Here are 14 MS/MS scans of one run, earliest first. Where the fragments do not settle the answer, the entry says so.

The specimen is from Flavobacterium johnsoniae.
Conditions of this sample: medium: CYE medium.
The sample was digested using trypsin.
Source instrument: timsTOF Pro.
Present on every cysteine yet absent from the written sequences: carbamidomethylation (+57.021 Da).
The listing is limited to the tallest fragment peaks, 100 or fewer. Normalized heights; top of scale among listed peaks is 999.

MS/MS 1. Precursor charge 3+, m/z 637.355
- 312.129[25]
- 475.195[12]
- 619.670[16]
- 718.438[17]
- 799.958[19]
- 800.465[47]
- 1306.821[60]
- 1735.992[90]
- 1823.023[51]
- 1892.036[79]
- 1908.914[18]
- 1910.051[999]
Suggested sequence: SSHYEAPIRKPLVIGDK (90%)
Bonds covered: 5 of 16; Measured neutral mass: 1909.043 Da; Order not fixed by the main ion series: A6-K17
Fragment annotation:
  1306.821 y12
  718.438 y13^2
  1735.992 y15
  1823.023 y16
  312.129 b3
  475.195 b4
  1910.051 p

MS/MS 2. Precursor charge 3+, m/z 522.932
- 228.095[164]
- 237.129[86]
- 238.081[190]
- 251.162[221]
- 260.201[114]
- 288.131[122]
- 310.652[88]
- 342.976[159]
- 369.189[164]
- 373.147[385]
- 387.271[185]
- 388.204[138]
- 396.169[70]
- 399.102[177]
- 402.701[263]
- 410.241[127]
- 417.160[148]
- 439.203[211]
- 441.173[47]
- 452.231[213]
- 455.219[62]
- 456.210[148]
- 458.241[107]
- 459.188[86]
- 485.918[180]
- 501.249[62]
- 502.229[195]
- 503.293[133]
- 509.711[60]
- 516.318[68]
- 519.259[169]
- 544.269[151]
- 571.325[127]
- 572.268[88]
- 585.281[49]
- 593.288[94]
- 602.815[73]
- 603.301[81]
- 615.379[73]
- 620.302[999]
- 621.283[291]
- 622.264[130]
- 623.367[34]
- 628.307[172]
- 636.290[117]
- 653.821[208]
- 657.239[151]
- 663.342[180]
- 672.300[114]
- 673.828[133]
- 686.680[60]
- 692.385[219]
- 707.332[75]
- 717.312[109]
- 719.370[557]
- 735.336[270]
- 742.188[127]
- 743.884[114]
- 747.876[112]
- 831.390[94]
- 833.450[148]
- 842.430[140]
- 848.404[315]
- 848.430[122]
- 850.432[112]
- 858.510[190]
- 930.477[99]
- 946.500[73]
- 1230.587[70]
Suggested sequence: IYASGENLVTWADK (90%)
Bonds covered: 5 of 13; Measured neutral mass: 1565.774 Da; Order not fixed by the main ion series: I1-E6, W11-K14
Fragment annotation:
  519.259 y4
  620.302 y5
  310.652 y5^2
  719.370 y6
  946.500 y8
  621.283 b6
  735.336 b7
  848.404 b8
  501.249 y4-18
  502.229 y4-17
  717.312 b7-18
  831.390 b8-17
  593.288 a6
  707.332 a7
  373.147 int. WAD
  458.241 int. VTWA

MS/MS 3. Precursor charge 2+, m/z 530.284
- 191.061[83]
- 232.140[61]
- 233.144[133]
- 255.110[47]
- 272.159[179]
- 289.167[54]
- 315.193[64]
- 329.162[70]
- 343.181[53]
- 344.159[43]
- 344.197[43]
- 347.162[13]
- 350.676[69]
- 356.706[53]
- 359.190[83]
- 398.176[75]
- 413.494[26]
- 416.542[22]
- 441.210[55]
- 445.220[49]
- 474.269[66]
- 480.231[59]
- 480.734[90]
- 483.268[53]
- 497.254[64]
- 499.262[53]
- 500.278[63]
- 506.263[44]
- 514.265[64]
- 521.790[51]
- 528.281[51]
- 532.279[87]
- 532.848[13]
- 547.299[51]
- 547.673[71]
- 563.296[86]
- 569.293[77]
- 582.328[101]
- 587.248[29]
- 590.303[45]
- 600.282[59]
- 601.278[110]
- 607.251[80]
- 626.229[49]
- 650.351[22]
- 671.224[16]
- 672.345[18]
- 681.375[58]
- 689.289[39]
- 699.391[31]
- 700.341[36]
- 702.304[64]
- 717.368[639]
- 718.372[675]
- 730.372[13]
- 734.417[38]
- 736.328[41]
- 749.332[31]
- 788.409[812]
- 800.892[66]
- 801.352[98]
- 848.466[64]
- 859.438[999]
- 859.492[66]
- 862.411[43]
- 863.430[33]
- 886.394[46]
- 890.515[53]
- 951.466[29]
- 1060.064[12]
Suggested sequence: SLAAWGIEGR (99%)
Bonds covered: 6 of 9; Measured neutral mass: 1058.553 Da; Order not fixed by the main ion series: S1-L2, W5-G6, G9-R10
Fragment annotation:
  232.140 y2
  474.269 y4
  717.368 y6
  359.190 y6^2
  788.409 y7
  859.438 y8
  272.159 b3
  699.391 b7
  344.159 y3-17
  514.265 y5-17
  700.341 y6-17
  350.676 y6-17^2
  681.375 b7-18
  329.162 int. AAW

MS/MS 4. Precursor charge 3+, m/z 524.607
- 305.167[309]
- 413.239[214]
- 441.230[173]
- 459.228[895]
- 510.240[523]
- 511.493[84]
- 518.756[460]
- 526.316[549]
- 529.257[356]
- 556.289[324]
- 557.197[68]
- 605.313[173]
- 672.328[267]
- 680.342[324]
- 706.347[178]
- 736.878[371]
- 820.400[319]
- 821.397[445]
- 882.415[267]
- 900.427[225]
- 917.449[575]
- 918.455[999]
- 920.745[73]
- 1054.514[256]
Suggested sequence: TLGFVHPNTGELMR (90%)
Bonds covered: 5 of 13; Protein's organism: Flavobacterium johnsoniae; Measured neutral mass: 1570.799 Da; Order not fixed by the main ion series: T1-V5, G10-R14
Fragment annotation:
  605.313 y5
  706.347 y6
  820.400 y7
  917.449 y8
  459.228 y8^2
  1054.514 y9
  900.427 y8-17
  518.756 y9-18^2

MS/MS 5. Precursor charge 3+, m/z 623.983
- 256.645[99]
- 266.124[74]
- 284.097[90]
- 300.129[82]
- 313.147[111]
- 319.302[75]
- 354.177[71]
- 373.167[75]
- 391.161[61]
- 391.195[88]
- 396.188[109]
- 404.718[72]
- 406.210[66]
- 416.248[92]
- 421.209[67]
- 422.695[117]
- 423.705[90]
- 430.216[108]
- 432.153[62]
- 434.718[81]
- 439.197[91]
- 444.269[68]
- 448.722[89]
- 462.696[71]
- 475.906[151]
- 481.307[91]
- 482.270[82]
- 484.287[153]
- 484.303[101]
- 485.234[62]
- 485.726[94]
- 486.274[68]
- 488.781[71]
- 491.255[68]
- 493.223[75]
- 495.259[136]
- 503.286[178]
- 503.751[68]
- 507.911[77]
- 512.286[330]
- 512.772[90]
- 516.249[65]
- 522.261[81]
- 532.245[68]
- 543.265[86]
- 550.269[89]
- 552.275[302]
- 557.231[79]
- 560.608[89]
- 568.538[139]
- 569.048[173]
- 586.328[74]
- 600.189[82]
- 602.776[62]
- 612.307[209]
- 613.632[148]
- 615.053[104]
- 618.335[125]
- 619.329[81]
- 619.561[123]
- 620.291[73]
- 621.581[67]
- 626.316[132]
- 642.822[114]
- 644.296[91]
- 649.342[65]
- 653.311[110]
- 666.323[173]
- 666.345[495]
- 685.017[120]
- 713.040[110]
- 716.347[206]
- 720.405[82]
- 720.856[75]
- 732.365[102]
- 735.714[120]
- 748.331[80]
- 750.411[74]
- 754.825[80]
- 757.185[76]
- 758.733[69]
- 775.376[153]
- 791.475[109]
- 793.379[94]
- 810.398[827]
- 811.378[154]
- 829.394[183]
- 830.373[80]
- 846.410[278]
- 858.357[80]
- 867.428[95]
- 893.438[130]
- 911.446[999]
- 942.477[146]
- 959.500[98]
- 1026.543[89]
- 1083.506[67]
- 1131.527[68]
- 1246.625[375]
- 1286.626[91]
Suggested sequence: LANNVGYNLTGSYLNEK (90%)
Bonds covered: 7 of 16; Protein's organism: Flavobacterium johnsoniae; Measured neutral mass: 1868.927 Da; Order not fixed by the main ion series: L1-V5, G6-Y7, G11-S12, L14-K17
Fragment annotation:
  503.286 y4
  666.345 y5
  810.398 y7
  911.446 y8
  512.772 y9^2
  512.286 b5
  732.365 b7
  846.410 b8
  959.500 b9
  373.167 y3-17
  793.379 y7-17
  893.438 y8-18
  720.856 y13-17^2
  396.188 b4-17
  495.259 b5-17
  552.275 b6-17
  829.394 b8-17
  942.477 b9-17
  484.287 a5
  300.129 int. ANN
  391.195 int. YNL
  421.209 int. GSYL

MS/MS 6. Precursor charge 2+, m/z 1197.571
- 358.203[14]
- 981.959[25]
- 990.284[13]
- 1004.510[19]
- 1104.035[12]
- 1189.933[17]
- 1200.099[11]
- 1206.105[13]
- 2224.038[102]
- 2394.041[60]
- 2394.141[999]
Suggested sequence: AVPFPNNEQMVYDTGEDLKAR (60%)
Measured neutral mass: 2393.127 Da
Fragment annotation:
  1004.510 y9
  2224.038 y19
  981.959 y17-17^2
  2394.141 p

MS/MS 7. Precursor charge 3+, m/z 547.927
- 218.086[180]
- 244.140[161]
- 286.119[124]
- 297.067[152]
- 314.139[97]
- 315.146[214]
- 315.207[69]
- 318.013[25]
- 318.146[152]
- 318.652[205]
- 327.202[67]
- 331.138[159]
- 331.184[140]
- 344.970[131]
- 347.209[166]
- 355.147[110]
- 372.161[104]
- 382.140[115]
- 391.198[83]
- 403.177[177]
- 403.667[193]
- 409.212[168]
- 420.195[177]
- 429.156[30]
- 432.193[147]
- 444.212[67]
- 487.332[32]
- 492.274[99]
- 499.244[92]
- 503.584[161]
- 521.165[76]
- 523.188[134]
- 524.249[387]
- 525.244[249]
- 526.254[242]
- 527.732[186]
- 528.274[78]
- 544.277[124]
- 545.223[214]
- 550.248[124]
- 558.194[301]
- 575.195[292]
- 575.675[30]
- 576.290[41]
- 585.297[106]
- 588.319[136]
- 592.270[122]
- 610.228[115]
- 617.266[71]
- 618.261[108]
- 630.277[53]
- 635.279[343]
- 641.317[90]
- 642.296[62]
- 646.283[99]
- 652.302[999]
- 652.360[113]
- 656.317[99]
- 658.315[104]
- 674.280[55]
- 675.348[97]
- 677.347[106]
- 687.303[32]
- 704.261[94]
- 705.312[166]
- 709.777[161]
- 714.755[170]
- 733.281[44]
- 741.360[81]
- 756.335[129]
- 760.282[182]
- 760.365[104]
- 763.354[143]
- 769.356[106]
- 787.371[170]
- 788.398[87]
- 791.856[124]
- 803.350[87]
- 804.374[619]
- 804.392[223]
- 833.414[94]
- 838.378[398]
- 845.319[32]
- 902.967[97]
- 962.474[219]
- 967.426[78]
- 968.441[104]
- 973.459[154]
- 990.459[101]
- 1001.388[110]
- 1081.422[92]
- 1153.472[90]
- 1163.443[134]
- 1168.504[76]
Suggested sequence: VLGGFNSEWQDFSR (99%)
Bonds covered: 8 of 13; Measured neutral mass: 1640.759 Da; Order not fixed by the main ion series: V1-G4, F12-R14
Fragment annotation:
  409.212 y3
  524.249 y4
  652.302 y5
  838.378 y6
  967.426 y7
  527.732 y8^2
  1168.504 y9
  327.202 b4
  588.319 b6
  675.348 b7
  804.392 b8
  990.459 b9
  244.140 y2-18
  635.279 y5-17
  318.146 y5-17^2
  658.315 b7-17
  787.371 b8-17
  973.459 b9-17
  962.474 a9

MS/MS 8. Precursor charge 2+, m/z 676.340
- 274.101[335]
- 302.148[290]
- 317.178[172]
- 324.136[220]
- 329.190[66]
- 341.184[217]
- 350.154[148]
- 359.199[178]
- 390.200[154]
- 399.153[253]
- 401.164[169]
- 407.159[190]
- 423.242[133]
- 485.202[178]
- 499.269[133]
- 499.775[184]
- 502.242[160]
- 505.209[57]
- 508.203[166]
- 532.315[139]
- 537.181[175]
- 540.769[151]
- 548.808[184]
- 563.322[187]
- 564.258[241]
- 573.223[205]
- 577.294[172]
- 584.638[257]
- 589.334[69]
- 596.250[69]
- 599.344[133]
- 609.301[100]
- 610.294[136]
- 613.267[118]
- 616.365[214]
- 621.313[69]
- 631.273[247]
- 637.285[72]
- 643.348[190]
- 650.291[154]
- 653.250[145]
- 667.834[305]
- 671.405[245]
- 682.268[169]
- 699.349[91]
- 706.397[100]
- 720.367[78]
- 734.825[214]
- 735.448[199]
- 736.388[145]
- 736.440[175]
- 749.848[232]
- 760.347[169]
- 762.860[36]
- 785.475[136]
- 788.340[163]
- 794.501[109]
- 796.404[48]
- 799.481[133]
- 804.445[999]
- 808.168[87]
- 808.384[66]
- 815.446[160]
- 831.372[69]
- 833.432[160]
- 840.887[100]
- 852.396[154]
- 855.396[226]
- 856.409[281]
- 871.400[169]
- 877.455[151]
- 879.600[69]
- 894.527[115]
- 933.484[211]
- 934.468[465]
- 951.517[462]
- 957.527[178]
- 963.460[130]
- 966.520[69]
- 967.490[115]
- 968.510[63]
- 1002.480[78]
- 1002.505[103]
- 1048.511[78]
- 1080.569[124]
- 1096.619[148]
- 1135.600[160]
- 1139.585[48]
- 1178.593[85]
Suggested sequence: EAAEFTSLLENK (90%)
Bonds covered: 5 of 11; Protein's organism: Flavobacterium johnsoniae; Measured neutral mass: 1350.665 Da; Order not fixed by the main ion series: E1-A3, T6-S7, E10-K12
Fragment annotation:
  390.200 y3
  616.365 y5
  804.445 y7
  951.517 y8
  1080.569 y9
  401.164 b4
  599.344 y5-17
  631.273 b6-18
  667.834 p-17^2

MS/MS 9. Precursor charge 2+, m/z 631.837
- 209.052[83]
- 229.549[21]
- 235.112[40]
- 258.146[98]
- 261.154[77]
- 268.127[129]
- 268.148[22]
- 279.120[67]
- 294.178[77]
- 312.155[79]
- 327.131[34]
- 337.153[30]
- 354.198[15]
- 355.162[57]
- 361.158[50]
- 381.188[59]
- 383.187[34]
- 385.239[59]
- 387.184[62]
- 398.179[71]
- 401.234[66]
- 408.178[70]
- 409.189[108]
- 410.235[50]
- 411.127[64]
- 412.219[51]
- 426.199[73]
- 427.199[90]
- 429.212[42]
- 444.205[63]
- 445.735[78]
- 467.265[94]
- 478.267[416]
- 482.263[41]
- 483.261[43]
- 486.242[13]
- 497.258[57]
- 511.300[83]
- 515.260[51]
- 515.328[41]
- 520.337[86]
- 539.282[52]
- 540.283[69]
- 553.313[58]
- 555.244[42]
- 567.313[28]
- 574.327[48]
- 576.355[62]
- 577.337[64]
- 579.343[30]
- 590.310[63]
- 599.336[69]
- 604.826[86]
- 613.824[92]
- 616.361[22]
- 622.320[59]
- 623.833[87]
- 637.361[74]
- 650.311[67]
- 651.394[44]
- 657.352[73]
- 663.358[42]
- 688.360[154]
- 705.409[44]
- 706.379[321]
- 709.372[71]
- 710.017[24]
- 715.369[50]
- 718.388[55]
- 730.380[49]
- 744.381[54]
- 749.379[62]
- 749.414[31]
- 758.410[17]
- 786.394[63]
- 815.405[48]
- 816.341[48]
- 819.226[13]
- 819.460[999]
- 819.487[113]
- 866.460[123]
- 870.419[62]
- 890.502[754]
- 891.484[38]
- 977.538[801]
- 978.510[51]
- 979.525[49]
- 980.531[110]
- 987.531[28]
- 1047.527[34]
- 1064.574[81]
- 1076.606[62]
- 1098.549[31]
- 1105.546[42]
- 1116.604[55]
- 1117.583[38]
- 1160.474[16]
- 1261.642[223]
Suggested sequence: EGVSALEVVMTK (99%)
Bonds covered: 8 of 11; Protein's organism: Flavobacterium johnsoniae; Measured neutral mass: 1261.659 Da; Order not fixed by the main ion series: V9-K12
Fragment annotation:
  478.267 y4
  577.337 y5
  706.379 y6
  819.460 y7
  410.235 y7^2
  890.502 y8
  977.538 y9
  1076.606 y10
  567.313 y11^2
  444.205 b5
  688.360 y6-18
  401.234 y7-18^2
  1116.604 y11-17
  268.127 b3-18
  355.162 b4-18
  426.199 b5-18
  539.282 b6-18
  866.460 b9-18
  1098.549 b11-18
  258.146 a3

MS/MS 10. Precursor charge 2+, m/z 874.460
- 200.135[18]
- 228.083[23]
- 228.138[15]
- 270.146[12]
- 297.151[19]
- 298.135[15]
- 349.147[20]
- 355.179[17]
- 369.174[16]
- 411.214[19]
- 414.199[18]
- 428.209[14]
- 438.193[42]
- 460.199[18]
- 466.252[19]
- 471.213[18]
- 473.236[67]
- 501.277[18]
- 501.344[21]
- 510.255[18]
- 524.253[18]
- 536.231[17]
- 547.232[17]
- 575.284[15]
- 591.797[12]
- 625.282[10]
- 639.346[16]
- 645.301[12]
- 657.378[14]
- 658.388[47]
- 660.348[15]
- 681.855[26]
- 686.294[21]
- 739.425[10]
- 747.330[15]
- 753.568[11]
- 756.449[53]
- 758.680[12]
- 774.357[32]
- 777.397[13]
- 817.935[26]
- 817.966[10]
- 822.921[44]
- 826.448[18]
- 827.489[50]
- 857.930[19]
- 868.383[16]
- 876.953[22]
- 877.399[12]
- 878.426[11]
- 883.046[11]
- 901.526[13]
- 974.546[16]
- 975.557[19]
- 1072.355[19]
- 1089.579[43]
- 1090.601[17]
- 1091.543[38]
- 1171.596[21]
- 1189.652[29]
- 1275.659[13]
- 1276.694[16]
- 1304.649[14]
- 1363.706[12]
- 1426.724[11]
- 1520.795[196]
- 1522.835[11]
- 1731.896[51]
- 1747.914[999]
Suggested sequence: NLSASSVDFAVRPWAK (99%)
Bonds covered: 9 of 15; Measured neutral mass: 1746.905 Da; Order not fixed by the main ion series: N1-L2, S3-A4, S6-V7, P13-K16
Fragment annotation:
  501.277 y4
  657.378 y5
  756.449 y6
  827.489 y7
  974.546 y8
  1089.579 y9
  1275.659 y11
  681.855 y12^2
  1520.795 y14
  228.138 b2
  473.236 b5
  774.357 b8
  1091.543 b11
  739.425 y6-17
  297.151 b3-18
  298.135 b3-17
  369.174 b4-17
  200.135 a2
  1747.914 p
  975.557 y8 13C

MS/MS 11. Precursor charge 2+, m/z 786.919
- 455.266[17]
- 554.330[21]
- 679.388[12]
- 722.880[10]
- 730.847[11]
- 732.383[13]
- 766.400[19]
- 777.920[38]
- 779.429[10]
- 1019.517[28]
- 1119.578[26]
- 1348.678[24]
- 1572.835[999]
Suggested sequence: KSPQIVMCMPLLR (60%)
Measured neutral mass: 1571.823 Da
Fragment annotation:
  1019.517 y8
  722.880 y12^2
  554.330 b5
  777.920 p-18^2
  1572.835 p

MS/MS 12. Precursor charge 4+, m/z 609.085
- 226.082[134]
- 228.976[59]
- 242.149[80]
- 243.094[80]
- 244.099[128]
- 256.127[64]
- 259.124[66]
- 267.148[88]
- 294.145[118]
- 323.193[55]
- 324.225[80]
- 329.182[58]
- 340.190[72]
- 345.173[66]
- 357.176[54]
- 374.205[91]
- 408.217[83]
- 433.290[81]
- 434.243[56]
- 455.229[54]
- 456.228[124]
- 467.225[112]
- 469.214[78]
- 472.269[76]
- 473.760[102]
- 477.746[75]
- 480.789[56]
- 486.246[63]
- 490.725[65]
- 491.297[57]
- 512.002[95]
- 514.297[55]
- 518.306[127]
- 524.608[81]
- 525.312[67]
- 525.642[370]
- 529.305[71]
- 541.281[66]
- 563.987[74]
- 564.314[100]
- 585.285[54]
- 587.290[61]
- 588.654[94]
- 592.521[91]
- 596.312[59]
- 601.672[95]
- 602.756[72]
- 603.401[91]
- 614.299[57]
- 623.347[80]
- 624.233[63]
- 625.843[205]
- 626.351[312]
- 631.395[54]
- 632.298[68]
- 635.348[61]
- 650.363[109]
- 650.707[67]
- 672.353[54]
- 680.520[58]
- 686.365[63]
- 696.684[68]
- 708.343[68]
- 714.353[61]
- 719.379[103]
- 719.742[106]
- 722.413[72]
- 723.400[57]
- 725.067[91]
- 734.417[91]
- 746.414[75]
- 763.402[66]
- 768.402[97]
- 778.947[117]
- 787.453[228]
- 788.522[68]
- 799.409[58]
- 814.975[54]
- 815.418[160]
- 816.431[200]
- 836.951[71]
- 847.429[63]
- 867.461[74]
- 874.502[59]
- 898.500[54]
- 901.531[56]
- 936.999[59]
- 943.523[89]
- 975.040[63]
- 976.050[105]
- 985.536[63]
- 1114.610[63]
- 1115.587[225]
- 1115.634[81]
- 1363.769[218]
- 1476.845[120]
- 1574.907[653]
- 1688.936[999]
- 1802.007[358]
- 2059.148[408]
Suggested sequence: ENLQFIDPLLHGIKPIENNTK (99%)
Bonds covered: 10 of 20; Protein's organism: Flavobacterium johnsoniae; Measured neutral mass: 2432.311 Da; Order not fixed by the main ion series: E1-L3, H11-I13, P15-K21
Fragment annotation:
  815.418 y7
  408.217 y7^2
  943.523 y8
  472.269 y8^2
  625.843 y11^2
  1363.769 y12
  1476.845 y13
  787.453 y14^2
  525.312 y14^3
  1688.936 y15
  1802.007 y16
  975.040 y17^2
  650.363 y17^3
  357.176 b3
  632.298 b5
  345.173 y3-17
  294.145 y5-18^2
  778.947 y14-17^2
  2059.148 y18-18
  226.082 b2-18
  467.225 b4-18
  614.299 b5-18
  329.182 a3
  324.225 int. PLL
  518.306 int. PLLHG

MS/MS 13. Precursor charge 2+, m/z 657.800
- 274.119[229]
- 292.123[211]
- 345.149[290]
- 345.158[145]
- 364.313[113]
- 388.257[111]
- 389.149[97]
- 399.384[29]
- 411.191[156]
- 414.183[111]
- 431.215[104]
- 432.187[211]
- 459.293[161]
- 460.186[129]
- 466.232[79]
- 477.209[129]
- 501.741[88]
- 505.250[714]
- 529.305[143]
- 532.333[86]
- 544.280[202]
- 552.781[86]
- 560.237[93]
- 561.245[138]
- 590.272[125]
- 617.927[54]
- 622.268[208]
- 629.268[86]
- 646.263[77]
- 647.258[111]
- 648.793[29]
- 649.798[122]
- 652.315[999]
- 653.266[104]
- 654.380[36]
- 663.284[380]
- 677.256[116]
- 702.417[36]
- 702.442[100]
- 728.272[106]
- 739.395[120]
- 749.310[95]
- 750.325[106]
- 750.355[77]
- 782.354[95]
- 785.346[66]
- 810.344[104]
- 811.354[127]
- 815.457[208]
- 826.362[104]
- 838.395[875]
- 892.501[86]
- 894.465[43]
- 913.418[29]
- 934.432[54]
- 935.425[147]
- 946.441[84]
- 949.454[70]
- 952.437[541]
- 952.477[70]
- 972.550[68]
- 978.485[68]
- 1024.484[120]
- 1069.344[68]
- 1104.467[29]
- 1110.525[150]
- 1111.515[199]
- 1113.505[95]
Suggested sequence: GFSANWFGSWR (90%)
Bonds covered: 5 of 10; Measured neutral mass: 1313.585 Da; Order not fixed by the main ion series: G1-S3, G8-R11
Fragment annotation:
  505.250 y4
  652.315 y5
  838.395 y6
  952.437 y7
  292.123 b3
  477.209 b5
  663.284 b6
  810.344 b7
  411.191 y6-17^2
  934.432 y7-18
  935.425 y7-17
  274.119 b3-18
  345.158 b4-18
  460.186 b5-17
  646.263 b6-17
  782.354 a7
  648.793 p-18^2

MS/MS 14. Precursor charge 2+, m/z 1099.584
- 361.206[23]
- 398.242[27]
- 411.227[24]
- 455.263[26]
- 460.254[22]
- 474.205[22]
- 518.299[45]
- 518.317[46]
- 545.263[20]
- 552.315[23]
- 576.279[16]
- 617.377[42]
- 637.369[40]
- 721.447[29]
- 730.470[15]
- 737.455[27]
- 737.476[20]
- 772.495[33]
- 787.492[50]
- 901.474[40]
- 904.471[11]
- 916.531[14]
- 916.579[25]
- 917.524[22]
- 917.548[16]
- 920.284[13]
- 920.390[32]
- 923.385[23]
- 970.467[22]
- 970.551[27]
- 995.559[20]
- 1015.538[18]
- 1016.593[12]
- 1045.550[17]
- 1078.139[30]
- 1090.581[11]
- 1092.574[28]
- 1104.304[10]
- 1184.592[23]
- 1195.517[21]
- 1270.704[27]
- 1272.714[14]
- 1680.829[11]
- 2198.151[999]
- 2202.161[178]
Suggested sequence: LGQVGLDGNDDVVEGIVVMLR (90%)
Bonds covered: 7 of 20; Protein's organism: Flavobacterium johnsoniae; Measured neutral mass: 2197.153 Da; Order not fixed by the main ion series: L1-V4, L6-V13, V18-R21
Fragment annotation:
  518.317 y4
  617.377 y5
  730.470 y6
  787.492 y7
  916.531 y8
  398.242 b4
  455.263 b5
  1680.829 b17
  1090.581 p-18^2
  2198.151 p